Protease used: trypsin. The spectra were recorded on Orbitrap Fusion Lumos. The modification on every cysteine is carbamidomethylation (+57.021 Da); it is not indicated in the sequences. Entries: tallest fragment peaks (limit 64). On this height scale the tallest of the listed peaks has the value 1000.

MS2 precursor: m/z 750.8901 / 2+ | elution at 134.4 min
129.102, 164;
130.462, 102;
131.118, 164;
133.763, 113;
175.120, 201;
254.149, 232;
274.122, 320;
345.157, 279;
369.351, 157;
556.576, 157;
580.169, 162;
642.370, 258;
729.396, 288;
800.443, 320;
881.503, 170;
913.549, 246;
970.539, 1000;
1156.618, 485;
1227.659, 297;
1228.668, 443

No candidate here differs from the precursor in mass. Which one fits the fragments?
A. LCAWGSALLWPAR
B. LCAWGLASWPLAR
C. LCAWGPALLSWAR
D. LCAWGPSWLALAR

Candidate B, LCAWGLASWPLAR. Matching b and y ions: 7 for A, 9 for B, 6 for C and 6 for D.

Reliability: confident
Explained peaks: 970.539 y9 | 1156.618 y10 | 1228.668 y11 isotope | 274.122 b2 | 800.443 y7 | 1227.659 y11 | 729.396 y6 | 345.157 b3 | 642.370 y5 | 175.120 y1